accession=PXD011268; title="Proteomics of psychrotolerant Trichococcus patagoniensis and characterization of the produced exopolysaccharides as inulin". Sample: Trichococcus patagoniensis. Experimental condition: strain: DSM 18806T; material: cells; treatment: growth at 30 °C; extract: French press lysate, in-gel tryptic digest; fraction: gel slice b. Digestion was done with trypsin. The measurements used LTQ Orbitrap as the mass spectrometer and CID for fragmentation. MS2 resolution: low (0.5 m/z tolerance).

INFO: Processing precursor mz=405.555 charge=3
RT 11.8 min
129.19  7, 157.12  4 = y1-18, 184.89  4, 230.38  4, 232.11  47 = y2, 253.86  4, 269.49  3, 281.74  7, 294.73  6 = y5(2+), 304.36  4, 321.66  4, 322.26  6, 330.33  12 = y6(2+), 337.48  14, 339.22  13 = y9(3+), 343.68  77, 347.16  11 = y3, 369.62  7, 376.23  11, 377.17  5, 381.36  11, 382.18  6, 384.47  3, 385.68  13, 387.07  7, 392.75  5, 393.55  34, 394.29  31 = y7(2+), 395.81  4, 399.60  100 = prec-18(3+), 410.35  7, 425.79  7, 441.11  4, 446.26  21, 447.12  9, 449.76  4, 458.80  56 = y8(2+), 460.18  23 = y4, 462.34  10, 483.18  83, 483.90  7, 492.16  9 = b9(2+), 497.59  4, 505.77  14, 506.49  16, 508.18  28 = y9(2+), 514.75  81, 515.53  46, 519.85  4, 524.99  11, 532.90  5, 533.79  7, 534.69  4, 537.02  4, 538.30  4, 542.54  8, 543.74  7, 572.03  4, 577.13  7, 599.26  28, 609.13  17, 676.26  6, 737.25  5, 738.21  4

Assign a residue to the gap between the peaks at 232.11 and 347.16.
Observed 115.05, residue mass 115.03, matched to aspartate (D).

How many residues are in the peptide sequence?
A total of 11 residues.

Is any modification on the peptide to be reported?
No.

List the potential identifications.
QAVEQAKLDGR - very high

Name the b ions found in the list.
b9.

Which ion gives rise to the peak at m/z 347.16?
The ion at m/z 347.16 is y3, corresponding to the last 3 residues (DGR), charge 1+.

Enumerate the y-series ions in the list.
y2, y3, y4, y5, y6, y7, y8 and y9.

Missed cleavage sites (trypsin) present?
Cleavage was missed after K7, for a total of 1.